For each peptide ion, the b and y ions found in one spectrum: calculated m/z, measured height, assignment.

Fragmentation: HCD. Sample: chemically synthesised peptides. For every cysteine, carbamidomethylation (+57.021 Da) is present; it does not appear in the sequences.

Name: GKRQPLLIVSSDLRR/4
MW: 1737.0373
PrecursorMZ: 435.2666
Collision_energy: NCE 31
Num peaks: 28
175.119 14 y1
222.656 60 y3²⁺
235.645 2 b4²⁺
284.172 9 b5²⁺
323.685 4 y5²⁺
340.714 27 b6²⁺
342.225 5 b3
367.201 23 y6²⁺
397.256 18 b7²⁺
416.735 70 y7²⁺
423.594 1 y11³⁺
444.304 6 y3
453.798 9 b8²⁺
470.283 12 b4
473.277 92 y8²⁺
503.332 3 b9²⁺
518.314 7 y13³⁺
529.819 100 y9²⁺
567.336 2 b5
586.362 7 y10²⁺
634.888 2 y11²⁺
646.363 2 y5
647.878 3 b12²⁺
680.420 8 b6
733.395 4 y6
793.504 8 b7
832.464 2 y7
906.588 2 b8

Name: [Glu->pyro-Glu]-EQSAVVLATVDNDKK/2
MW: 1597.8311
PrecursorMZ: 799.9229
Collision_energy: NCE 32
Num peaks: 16
147.113 11 y1
240.098 15 b2
275.208 12 y2
327.130 31 b3
398.167 100 b4
497.235 75 b5
504.278 14 y4
596.304 31 b6
619.305 15 y5
709.388 6 b7
718.373 8 y6
819.421 27 y7
890.458 50 y8
1003.542 60 y9
1102.610 54 y10
1201.679 12 y11

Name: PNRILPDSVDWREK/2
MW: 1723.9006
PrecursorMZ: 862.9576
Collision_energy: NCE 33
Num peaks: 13
147.113 4 y1
368.204 12 b3
432.257 4 y3
481.288 5 b4
594.372 8 b5
618.336 100 y4
725.383 9 b12²⁺
789.905 5 b13²⁺
806.452 40 b7
919.463 23 y7
1107.579 72 b10
1131.543 14 y9
1244.627 6 y10

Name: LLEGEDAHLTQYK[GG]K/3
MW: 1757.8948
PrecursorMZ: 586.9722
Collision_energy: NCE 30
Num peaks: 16
147.113 8 y1
227.175 21 b2
389.251 7 y2
516.285 6 y7²⁺
551.804 7 y8²⁺
552.314 10 y3
609.317 4 y9²⁺
673.839 5 y10²⁺
680.373 4 y4
702.349 42 y11²⁺
766.871 100 y12²⁺
781.420 15 y5
823.413 34 y13²⁺
894.504 11 y6
1031.563 7 y7
1102.600 2 y8

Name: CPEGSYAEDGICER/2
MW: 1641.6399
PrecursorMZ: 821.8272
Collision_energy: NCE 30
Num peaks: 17
175.119 19 y1
258.091 29 b2
387.133 81 b3
444.155 19 b4
464.192 33 y3
531.187 18 b5
634.298 79 y5
741.812 68 y13²⁺
749.325 52 y6
878.367 67 y7
894.330 5 b8
949.404 100 y8
1009.357 7 b9
1112.468 71 y9
1199.500 44 y10
1256.521 78 y11
1385.564 34 y12

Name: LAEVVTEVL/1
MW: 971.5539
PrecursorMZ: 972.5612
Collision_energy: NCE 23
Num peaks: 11
231.170 2 y2
314.171 5 b3
413.239 24 b4
461.261 4 y4
512.308 39 b5
560.329 7 y5
613.356 22 b6
659.397 2 y6
742.398 93 b7
788.440 1 y7
841.467 100 b8

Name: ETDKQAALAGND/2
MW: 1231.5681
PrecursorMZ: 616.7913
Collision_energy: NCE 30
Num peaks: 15
134.045 33 y1
231.098 27 b2
248.088 100 y2
305.109 80 y3
372.680 20 b7²⁺
376.146 73 y4
489.230 27 y5
550.273 40 b11²⁺
560.267 20 y6
602.278 20 b5
673.315 33 b6
744.352 100 b7
857.436 87 b8
928.473 60 b9
985.495 47 b10

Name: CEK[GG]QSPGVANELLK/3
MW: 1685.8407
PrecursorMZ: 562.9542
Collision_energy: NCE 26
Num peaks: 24
147.113 11 y1
260.197 6 y2
290.081 5 b2
330.642 4 b4²⁺
373.281 4 y3
374.158 12 b5²⁺
422.685 5 b6²⁺
451.195 11 b7²⁺
470.777 100 y9²⁺
500.729 7 b8²⁺
514.293 16 y10²⁺
532.218 6 b3
536.248 4 b9²⁺
616.366 18 y5
657.791 8 b11²⁺
660.277 9 b4
687.404 61 y6
699.391 6 y12²⁺
747.309 32 b5
786.472 16 y7
843.493 42 y8
901.383 11 b7
940.546 38 y9
1027.578 5 y10

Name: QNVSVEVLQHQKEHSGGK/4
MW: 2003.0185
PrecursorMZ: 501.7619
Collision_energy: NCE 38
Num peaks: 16
147.113 76 y1
204.134 25 y2
243.109 21 b2
261.156 46 y3
348.188 71 y4
485.247 58 y5
504.254 80 y9²⁺
568.284 18 y10²⁺
614.289 29 y6
624.826 67 y11²⁺
674.360 95 y12²⁺
738.881 100 y13²⁺
742.384 58 y7
831.932 25 y15²⁺
870.443 37 y8
1007.502 89 y9

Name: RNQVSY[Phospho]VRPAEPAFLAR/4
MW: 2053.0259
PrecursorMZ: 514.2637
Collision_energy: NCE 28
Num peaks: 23
175.119 5 y1
200.109 2 b3²⁺
246.156 8 y2
253.658 3 y4²⁺
271.151 2 b2
293.159 1 b5²⁺
337.703 22 y6²⁺
359.240 19 y3
399.210 15 b3
498.278 5 b4
506.309 42 y4
542.258 3 b8²⁺
564.320 1 y10²⁺
577.346 14 y5
613.854 3 y11²⁺
626.303 10 b10²⁺
627.312 1 b16³⁺
674.398 13 y6
690.825 100 b11²⁺
735.369 6 y12²⁺
774.870 23 b13²⁺
778.885 14 y13²⁺
848.404 3 b14²⁺

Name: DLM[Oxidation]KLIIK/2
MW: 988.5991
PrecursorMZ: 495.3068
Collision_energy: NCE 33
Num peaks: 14
147.113 100 y1
229.118 24 b2
260.197 42 y2
373.281 15 y3
376.154 22 b3
381.251 31 y6²⁺
437.793 28 y7²⁺
486.365 22 y4
504.249 14 b4
614.460 37 y5
617.333 47 b5
730.417 46 b6
761.495 40 y6
843.501 10 b7

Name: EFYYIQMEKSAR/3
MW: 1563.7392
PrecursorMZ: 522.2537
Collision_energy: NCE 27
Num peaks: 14
175.119 2 y1
277.118 6 b2
333.188 4 y3
361.187 5 y6²⁺
425.216 29 y7²⁺
461.283 5 y4
481.758 83 y8²⁺
563.290 100 y9²⁺
590.326 7 y5
644.821 64 y10²⁺
718.356 3 y11²⁺
721.366 14 y6
849.425 12 y7
962.509 4 y8